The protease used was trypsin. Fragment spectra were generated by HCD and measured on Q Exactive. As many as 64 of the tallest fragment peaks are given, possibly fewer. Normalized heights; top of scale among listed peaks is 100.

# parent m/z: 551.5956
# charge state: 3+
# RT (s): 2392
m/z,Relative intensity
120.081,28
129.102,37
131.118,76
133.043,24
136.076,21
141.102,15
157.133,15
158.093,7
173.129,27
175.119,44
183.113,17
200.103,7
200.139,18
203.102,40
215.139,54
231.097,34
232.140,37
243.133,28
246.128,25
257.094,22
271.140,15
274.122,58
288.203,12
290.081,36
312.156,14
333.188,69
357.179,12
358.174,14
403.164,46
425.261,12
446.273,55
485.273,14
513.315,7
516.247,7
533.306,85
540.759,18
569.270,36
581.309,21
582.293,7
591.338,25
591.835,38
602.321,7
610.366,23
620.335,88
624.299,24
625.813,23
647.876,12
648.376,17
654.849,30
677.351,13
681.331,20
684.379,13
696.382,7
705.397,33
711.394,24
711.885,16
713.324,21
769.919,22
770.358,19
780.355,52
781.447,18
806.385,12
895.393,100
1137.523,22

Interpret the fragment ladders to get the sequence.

Precursor m/z 551.5956, charge 3+, neutral mass 1651.765 Da.

Reading from the C-terminal end, the y series starts at water plus a proton (19.018):
y1 175.119: +156.101 = R
y2 232.140: +57.021 = G
y3 333.188: +101.048 = T
y4 446.273: +113.085 = L/I
y5 533.306: +87.033 = S
y6 620.335: +87.029 = S
y8 895.393: +275.058 = a gap consistent with C(+57.02) + D
y ion 1137.523: +242.130 = a gap consistent with E + L/I, or K + N
Last y -> MH+ (whole peptide): 515.25 = unidentified residues

b ladder (N-terminus first), start = proton (1.007):
b2 274.122: +273.115 = a gap consistent with C(+57.02) + L/I, or S + W
b3 403.164: +129.042 = E
b4 516.247: +113.083 = L/I

Partial sequence: [273.115 Da]EL[242.130 Da][275.058 Da]SSLTGR. I and L are not distinguished.

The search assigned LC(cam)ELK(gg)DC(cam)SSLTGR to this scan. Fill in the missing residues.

The gap of 273.115 is LC(cam), calculated 273.115.
The gap of 242.130 is K(gg), calculated 242.138.
The gap of 275.058 is DC(cam), calculated 275.058.
Calculated mass 1651.766 Da; observed 1651.765 Da.

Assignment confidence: 99%
Identified fragments: y1 175.119, y2 232.140, y3 333.188, y4 446.273, y5 533.306, y6 620.335, y8 895.393, y9 1137.523, y9++ 569.270, y10++ 625.813, b2 274.122, b3 403.164, b4 516.247, y1-NH3 158.093, y6-H2O 602.321, y11-H2O++ 681.331, a2 246.128, LT internal 215.139, EL internal 243.133, C(cam)E internal 290.081, K(gg)D internal 358.174, ELK(gg) internal 485.273, imm. C(cam) 133.043